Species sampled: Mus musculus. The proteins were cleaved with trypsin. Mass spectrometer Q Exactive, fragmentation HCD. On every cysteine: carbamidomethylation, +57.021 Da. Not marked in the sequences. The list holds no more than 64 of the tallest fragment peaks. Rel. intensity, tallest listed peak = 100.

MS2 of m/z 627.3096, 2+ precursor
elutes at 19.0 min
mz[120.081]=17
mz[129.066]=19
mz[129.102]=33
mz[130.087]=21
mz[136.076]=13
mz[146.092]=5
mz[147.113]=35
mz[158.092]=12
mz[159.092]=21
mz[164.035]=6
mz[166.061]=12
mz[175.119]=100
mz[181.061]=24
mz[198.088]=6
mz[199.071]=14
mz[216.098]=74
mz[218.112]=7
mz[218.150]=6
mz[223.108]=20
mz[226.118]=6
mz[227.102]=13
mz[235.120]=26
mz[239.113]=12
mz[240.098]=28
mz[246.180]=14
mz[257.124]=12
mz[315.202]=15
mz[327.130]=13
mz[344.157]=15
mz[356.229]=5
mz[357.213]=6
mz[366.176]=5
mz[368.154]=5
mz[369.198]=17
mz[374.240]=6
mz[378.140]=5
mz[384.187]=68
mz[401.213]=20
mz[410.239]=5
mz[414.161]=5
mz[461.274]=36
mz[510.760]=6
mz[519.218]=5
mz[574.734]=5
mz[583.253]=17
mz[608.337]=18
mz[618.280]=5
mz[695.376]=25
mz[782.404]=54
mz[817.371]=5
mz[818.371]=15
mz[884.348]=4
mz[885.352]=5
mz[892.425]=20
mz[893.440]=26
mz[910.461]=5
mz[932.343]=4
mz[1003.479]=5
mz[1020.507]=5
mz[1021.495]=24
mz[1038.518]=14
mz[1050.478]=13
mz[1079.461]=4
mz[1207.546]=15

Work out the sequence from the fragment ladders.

The 2+ precursor at m/z 627.3096 corresponds to a neutral mass of 1252.605 Da.

Reading from the C-terminal end, the y series starts at water plus a proton (19.018):
y1 147.113: +128.095 = K
y2 246.180: +99.067 = V
y3 374.240: +128.060 = Q
y4 461.274: +87.034 = S
y5 608.337: +147.063 = F
y6 695.376: +87.039 = S
y7 782.404: +87.028 = S
y8 910.461: +128.057 = Q
y9 1038.518: +128.057 = Q
From the last y ion to the intact peptide (MH+): 215.09 = a gap that fits N + T, or Q + S (order open)

The b ladder begins at 1.007 (a proton) and is read from the N-terminus:
b2 216.098: +215.091 = a gap that fits N + T, or Q + S (order open)
b3 344.157: +128.059 = Q

So far the sequence reads [gap 215.091]QQSSFSQVK, with masses in place of the unread parts.

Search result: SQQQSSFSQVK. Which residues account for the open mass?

SQ weighs 215.091, for the gap of 215.091.
The peptide's calculated mass is 1252.605 Da.

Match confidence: confident
Annotation:
216.098,b2
782.404,y7
461.274,y4
147.113,y1
129.102,y1-H2O
893.440,y8-NH3
695.376,y6
1021.495,y9-NH3
130.087,y1-NH3
608.337,y5
120.081,imm(F)
344.157,b3
246.180,y2
199.071,b2-NH3
1038.518,y9
327.130,b3-NH3
257.124,int(QQ)
357.213,y3-NH3
374.240,y3
510.760,y9-H2O 2+
198.088,b2-H2O
1020.507,y9-H2O
910.461,y8
356.229,y3-H2O